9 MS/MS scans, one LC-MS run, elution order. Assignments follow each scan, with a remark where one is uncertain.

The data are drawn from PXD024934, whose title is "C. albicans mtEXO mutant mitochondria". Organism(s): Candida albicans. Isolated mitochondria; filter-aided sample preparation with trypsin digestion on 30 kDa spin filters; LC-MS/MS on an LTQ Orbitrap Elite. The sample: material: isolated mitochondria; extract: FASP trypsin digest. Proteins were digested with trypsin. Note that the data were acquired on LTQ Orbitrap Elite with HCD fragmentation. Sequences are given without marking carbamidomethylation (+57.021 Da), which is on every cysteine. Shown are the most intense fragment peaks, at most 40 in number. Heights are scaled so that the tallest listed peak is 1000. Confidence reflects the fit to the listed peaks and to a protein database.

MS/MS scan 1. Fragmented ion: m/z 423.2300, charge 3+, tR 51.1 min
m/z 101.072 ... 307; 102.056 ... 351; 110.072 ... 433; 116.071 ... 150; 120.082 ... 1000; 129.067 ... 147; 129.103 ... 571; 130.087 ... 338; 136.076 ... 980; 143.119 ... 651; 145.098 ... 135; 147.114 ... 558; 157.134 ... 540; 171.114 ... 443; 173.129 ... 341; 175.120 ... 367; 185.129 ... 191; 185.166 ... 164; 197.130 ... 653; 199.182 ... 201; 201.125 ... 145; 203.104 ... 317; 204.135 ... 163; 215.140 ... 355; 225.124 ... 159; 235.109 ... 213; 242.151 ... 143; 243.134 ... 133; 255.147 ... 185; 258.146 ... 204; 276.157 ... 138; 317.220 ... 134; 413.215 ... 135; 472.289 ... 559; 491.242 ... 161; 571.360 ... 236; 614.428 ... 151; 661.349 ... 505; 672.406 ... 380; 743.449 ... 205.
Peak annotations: 129.10 (y1-H2O) | 147.11 (y1) | 110.07 (imm H) | 215.14 (a2) | 102.06 (a1) | 130.09 (y1-NH3) | 101.07 (imm Q) | 258.15 (y2-H2O) | 225.12 (b2-H2O) | 276.16 (y2) | 413.22 (y3) | 243.13 (b2)
Proposed peptide: ELELQQLHEK selected as M+1
Match probability: 75%

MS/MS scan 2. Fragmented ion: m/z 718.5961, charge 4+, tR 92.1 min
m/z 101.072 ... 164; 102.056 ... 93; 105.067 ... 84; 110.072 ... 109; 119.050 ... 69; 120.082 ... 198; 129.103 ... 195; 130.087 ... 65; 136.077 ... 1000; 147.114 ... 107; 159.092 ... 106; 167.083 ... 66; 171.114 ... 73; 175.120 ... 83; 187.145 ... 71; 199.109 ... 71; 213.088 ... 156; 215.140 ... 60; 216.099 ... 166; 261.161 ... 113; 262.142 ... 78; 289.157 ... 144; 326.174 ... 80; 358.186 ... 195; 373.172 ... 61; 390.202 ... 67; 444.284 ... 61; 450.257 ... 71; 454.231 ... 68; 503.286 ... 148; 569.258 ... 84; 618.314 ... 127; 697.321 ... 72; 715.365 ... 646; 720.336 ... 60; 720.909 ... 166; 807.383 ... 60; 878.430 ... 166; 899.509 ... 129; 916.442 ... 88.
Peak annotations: 136.08 (imm Y) | 715.37 (y6) | 120.08 (imm F) | 129.10 (y1-H2O) | 358.19 (y6^2) | 878.43 (y7) | 216.10 (internal SQ) | 101.07 (a1) | 213.09 (internal PD) | 503.29 (y4) | 618.31 (y5) | 110.07 (imm H) | 147.11 (y1) | 159.09 (imm W) | 102.06 (imm E) | 569.26 (internal PDLQD) | 326.17 (internal PDL) | 262.14 (y2) | 171.11 (internal PT-CO) | 697.32 (b6-NH3) | 199.11 (internal PT) | 454.23 (internal PDLQ) | 390.20 (y3) | 130.09 (y1-NH3) | 373.17 (y3-NH3)
Proposed peptide: QMLHGFWASKPTYTESQYPDLQDK selected as M+1
Match probability: 90%
Mods: none
Elemental formula: C130H188N32O40S

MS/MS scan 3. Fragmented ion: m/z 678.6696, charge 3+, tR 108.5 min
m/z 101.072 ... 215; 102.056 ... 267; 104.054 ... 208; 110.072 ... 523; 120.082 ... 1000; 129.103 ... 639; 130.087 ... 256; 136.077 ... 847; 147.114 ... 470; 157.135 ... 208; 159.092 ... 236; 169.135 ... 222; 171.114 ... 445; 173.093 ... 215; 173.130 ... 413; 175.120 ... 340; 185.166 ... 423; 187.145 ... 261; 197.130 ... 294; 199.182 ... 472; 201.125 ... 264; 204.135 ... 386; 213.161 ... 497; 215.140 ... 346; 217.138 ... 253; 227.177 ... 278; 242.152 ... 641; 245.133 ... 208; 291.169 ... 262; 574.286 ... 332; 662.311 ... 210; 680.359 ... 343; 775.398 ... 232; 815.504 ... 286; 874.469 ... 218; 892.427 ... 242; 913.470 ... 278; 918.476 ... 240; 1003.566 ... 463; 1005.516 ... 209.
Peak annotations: 129.10 (y1-H2O) | 199.18 (a2) | 147.11 (y1) | 204.14 (y2) | 227.18 (b2) | 102.06 (imm E) | 291.17 (y3) | 130.09 (y1-NH3) | 892.43 (y8) | 101.07 (imm Q) | 1005.52 (y9) | 104.05 (imm M)
Proposed peptide: IIEDVDDEVLNQDIMSGK selected as M+1
Match probability: 90%
Mods: none
Elemental formula: C85H141N21O34S

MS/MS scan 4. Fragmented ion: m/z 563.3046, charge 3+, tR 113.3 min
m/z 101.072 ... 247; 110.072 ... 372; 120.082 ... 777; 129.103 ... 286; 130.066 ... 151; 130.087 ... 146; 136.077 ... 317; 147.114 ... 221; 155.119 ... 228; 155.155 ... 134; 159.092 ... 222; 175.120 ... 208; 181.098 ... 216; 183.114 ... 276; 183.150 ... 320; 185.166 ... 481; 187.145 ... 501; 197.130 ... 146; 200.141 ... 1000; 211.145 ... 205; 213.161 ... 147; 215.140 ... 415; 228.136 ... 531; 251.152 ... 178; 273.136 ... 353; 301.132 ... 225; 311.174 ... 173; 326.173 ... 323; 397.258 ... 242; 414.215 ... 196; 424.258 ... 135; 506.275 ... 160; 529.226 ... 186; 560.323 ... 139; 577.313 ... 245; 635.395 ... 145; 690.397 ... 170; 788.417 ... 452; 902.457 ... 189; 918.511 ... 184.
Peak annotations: no ion series assigned
Proposed peptide: unknown

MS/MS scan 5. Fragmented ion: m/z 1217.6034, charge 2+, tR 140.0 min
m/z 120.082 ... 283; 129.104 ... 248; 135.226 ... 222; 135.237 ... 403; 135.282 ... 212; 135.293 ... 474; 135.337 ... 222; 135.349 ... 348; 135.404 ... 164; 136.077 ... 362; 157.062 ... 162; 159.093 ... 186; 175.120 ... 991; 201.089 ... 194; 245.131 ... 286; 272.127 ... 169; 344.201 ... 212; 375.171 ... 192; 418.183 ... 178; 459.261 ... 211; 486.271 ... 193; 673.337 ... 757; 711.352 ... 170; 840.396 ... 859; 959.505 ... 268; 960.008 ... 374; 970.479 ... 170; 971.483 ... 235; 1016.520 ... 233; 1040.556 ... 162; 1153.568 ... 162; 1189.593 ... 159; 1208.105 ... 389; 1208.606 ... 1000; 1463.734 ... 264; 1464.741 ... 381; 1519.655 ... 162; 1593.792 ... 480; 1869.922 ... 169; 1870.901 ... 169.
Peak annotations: 1208.61 (precursor-H2O^2 M+1) | 175.12 (y1) | 840.40 (y6) | 1593.79 (b14) | 1208.11 (precursor-H2O^2) | 1464.74 (y12 M+1) | 960.01 (y16^2 M+1) | 136.08 (imm Y) | 959.51 (y16^2) | 1463.73 (y12) | 971.48 (b8 M+1) | 201.09 (internal AE) | 159.09 (imm W) | 418.18 (y3-NH3) | 970.48 (b8) | 711.35 (y5) | 272.13 (internal AEA)
Proposed peptide: EWAEALNRPVQIADELYMER selected as M+1
Match probability: 90%
Mods: none
Elemental formula: C107H165N29O34S

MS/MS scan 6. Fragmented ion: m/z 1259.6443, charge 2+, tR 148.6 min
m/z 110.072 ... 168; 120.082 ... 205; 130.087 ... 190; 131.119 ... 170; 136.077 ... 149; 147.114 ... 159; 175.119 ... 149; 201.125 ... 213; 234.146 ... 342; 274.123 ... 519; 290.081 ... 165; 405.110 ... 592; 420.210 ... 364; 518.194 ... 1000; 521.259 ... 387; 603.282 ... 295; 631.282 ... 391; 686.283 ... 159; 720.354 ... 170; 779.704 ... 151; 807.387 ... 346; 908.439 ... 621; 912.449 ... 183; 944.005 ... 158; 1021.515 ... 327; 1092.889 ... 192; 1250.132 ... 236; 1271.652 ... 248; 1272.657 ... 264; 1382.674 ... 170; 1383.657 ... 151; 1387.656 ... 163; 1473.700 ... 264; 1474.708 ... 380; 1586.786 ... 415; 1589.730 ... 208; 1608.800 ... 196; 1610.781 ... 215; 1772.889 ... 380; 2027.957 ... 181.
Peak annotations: 518.19 (b4) | 908.44 (y9) | 405.11 (internal CED) | 274.12 (b2) | 1586.79 (y15) | 631.28 (b5) | 521.26 (y5) | 1474.71 (y14 M+1) | 1772.89 (y17) | 420.21 (y4) | 807.39 (y8) | 234.15 (y2) | 1021.52 (y10) | 603.28 (a5) | 1272.66 (y12 M+1) | 1473.70 (y14) | 1271.65 (y12) | 1250.13 (precursor-NH3^2) | 201.13 (internal LS) | 1608.80 (b14) | 130.09 (y1-NH3) | 912.45 (b8-H2O) | 720.35 (y7) | 1382.67 (b12) | 110.07 (imm H) | 290.08 (internal CE) | 147.11 (y1)
Proposed peptide: ICEDILSVLSDHLITSAQTGESK selected as M+2
Match probability: 99%
Mods: only the fixed ones
Elemental formula: C106H178N28O40S

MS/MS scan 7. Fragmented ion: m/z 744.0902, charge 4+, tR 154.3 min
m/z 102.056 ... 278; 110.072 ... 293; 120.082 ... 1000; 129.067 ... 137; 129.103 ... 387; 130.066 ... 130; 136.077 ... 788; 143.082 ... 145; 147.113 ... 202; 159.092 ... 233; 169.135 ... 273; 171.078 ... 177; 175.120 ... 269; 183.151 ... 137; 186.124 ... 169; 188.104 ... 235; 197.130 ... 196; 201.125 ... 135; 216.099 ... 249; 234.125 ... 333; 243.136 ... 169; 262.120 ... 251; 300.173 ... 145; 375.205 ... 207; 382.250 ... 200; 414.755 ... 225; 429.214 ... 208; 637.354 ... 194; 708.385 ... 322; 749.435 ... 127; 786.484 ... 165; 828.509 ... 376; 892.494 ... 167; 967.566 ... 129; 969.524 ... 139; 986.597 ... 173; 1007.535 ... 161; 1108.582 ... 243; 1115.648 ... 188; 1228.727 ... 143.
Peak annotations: 120.08 (imm F) | 136.08 (imm Y) | 708.39 (y5) | 110.07 (imm H) | 102.06 (imm E) | 175.12 (y1) | 216.10 (b2) | 1108.58 (y9) | 188.10 (a2) | 159.09 (imm W) | 637.35 (y4) | 1007.54 (y8) | 300.17 (internal LW)
Proposed peptide: NTEEDDEEDIKFDHFTDALAYLWR selected as M+1
Match probability: 90%
Mods: none
Elemental formula: C132H186N32O47

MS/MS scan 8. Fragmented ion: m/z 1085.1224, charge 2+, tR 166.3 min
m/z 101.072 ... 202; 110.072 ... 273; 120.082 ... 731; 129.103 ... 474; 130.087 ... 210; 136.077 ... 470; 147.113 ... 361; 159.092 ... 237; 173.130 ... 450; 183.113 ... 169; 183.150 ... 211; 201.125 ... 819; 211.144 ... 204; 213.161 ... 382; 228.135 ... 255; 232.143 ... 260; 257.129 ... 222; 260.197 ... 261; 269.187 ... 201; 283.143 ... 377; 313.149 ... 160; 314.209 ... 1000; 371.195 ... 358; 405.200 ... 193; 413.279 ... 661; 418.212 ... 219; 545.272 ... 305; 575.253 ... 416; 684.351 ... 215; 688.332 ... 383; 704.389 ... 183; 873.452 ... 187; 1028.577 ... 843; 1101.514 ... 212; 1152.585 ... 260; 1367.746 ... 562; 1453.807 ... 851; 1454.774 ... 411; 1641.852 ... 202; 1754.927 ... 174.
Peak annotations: 314.21 (b3) | 1453.81 (y13) | 1028.58 (y9) | 201.13 (b2) | 413.28 (b4) | 129.10 (y1-H2O) | 173.13 (a2) | 213.16 (internal LV) | 147.11 (y1) | 260.20 (y2) | 228.14 (internal NL) | 183.15 (internal LP-CO) | 130.09 (y1-NH3) | 211.14 (internal LP) | 101.07 (imm Q) | 1641.85 (y15) | 704.39 (y6) | 1754.93 (y16) | 183.11 (b2-H2O)
Proposed peptide: SLLVLSTPTNLPQVIEDSIK selected as M+2
Match probability: 90%
Mods: none
Elemental formula: C97H167N23O32

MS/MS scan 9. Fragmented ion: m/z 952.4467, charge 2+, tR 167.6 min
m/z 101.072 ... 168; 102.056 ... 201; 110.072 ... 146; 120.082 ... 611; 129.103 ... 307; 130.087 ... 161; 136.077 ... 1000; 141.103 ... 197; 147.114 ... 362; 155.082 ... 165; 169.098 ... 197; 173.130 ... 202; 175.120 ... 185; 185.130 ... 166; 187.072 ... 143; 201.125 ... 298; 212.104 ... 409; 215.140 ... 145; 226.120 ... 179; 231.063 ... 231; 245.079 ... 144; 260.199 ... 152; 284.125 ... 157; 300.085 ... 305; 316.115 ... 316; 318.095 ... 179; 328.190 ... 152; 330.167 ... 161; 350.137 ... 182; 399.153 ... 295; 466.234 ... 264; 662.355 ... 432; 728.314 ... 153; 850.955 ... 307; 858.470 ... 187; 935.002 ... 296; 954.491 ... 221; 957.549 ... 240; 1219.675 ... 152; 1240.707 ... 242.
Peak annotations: 136.08 (imm Y) | 120.08 (imm F) | 662.36 (y6) | 147.11 (y1) | 129.10 (y1-H2O) | 300.09 (b3-H2O) | 399.15 (b4-H2O) | 466.23 (y4) | 231.06 (b2) | 318.10 (b3) | 130.09 (y1-NH3)
Proposed peptide: DDSVN(+0.98)GIMVYFPVFGDK
Match probability: 65%